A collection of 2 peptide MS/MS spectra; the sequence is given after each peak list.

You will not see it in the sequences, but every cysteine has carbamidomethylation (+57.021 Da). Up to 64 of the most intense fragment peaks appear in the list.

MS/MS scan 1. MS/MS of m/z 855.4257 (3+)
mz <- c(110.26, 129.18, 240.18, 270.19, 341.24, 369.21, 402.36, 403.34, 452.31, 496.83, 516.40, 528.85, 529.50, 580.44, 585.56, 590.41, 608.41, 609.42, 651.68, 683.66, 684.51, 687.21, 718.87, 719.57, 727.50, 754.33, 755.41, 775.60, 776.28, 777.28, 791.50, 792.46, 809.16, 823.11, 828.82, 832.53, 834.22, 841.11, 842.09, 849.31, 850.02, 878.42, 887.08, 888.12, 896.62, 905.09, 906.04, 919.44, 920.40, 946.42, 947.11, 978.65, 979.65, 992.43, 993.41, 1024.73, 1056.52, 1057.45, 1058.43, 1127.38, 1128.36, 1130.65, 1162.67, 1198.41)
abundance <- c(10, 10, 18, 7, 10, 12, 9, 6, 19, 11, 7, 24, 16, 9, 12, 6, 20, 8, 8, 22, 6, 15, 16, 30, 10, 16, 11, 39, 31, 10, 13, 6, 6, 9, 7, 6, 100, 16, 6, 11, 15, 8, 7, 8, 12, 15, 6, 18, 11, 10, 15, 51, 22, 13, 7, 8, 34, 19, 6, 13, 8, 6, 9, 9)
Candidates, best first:
1. RSTATQM[Oxidation]APPGGPPAAPPGGRGHSHR (90%)
Error: -0.9 ppm
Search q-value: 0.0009
From protein: C-Jun-amino-terminal kinase-interacting protein 1 (MAPK8IP1, Q9UQF2)
Peak identities:
y(19)++	887.08
y(21)++	1024.73
b(15)++	718.87
b(24)++	1127.38
a(1)	129.18
b(10)++ or y(10)++	529.50
b(14)++ or y(21)+++	683.66
y(16)++ or b(16)++	754.33
Imm-H	110.26

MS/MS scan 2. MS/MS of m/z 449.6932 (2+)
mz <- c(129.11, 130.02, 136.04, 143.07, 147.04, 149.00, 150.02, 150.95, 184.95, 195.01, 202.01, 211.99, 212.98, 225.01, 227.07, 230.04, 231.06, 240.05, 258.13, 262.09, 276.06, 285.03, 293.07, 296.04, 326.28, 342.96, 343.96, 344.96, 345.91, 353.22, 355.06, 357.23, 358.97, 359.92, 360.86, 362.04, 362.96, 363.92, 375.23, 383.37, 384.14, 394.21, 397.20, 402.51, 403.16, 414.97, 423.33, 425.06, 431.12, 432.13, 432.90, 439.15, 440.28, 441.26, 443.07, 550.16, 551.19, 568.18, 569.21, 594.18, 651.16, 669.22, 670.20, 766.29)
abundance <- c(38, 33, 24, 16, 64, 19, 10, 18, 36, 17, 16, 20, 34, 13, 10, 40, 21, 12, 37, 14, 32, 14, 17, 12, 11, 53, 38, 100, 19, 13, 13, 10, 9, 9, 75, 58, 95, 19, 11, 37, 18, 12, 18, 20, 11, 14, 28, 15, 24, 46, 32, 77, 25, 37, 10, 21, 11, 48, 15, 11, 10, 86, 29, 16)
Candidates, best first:
1. DNTEYEK (99%)
Error: +0.3 ppm
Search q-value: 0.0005
From protein: Exostosin-1 (EXT1, Q16394)
Peak identities:
y(1)	147.04
y(2)	276.06
y(3)	439.15
y(4)	568.18
y(5)	669.22
b(2)	230.04
y(1)-H2O	129.11
y(4)-H2O	550.16
y(6)-NH3	766.29
b(2)-H2O	211.99
b(2)-NH3	212.98
b(4)-NH3	443.07
a(2)	202.01
Imm-Y	136.04
y(3) iso1	440.28
y(4) iso1	569.21
y(5) iso1	670.20

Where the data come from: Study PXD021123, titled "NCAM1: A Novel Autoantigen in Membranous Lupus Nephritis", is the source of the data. Organism(s): Homo sapiens. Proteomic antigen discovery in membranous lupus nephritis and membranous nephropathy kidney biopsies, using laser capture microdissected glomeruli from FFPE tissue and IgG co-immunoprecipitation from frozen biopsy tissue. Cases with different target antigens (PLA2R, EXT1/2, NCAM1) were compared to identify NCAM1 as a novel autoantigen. Digested with trypsin. What were the spectra measured on? Orbitrap Fusion Lumos. Fragment masses are of low resolution, good to about 0.5 m/z.